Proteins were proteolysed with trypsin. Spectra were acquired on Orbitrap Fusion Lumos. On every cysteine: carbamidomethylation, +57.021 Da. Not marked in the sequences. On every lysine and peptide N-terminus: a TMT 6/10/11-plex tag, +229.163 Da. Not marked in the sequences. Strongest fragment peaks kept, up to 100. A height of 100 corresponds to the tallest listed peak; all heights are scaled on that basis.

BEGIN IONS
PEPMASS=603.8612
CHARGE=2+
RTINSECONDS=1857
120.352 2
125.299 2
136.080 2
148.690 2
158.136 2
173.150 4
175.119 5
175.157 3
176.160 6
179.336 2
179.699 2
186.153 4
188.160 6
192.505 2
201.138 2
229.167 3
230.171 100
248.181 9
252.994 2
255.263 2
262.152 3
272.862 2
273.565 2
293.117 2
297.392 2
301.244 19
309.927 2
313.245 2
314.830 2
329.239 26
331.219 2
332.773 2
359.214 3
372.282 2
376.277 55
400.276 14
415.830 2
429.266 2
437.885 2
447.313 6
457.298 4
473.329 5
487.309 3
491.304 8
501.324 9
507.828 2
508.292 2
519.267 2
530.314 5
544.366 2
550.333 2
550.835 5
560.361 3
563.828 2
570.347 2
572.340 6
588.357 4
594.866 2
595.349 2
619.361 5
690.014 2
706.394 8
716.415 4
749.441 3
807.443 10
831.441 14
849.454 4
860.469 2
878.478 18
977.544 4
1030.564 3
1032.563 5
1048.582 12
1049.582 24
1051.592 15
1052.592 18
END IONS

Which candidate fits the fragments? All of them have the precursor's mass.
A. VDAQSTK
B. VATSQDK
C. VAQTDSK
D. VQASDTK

Answer: B
b and y ions matched in the spectrum: 4 for A, 12 for B, 6 for C and 5 for D.

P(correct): 99%
Peaks accounted for:
* 376.277 = y1+
* 491.304 = y2+
* 619.361 = y3+
* 706.394 = y4+
* 807.443 = y5+
* 878.478 = y6+
* 329.239 = b1+
* 400.276 = b2+
* 501.324 = b3+
* 588.357 = b4+
* 716.415 = b5+
* 831.441 = b6+
* 860.469 = y6-H2O+
* 570.347 = b4-H2O+
* 301.244 = a1+
* 372.282 = a2+
* 473.329 = a3+
* 560.361 = a4+
* 595.349 = precursor-NH3++
* 230.171 = tag ion